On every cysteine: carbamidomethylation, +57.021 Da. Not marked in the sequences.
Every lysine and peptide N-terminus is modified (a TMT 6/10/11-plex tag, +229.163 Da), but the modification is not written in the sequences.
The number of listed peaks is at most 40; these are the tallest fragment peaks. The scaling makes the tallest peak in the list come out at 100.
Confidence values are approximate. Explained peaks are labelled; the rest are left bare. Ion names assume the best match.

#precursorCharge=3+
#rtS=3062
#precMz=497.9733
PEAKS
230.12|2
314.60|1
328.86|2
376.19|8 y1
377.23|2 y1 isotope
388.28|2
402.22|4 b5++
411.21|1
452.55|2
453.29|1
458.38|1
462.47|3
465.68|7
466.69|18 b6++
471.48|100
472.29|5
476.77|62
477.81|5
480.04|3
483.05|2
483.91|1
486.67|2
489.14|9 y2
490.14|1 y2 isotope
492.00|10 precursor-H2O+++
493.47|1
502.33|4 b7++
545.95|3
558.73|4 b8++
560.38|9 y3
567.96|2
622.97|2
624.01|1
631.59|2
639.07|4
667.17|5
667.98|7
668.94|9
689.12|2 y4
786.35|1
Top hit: RAQAFEAIK - 99%
Elemental formula: C62[13C]8H116N16[15N]2O17
Source protein: Large ribosomal subunit protein mL63 (Mrpl57, Q9CQF8)
Taxon: Mus musculus
Precursor neutral mass: 1490.898 Da
Order taken from the database: R1-F5

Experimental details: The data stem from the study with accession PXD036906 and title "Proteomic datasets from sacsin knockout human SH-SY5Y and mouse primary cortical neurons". Sample origin: Mus musculus. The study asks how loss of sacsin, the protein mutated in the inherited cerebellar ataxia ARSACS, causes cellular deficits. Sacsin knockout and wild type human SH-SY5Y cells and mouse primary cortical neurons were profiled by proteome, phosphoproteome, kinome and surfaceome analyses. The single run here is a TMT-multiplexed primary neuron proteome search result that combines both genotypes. Protease for the digest: trypsin. Dissociation method: CID. Fragment tolerance: 0.5 m/z.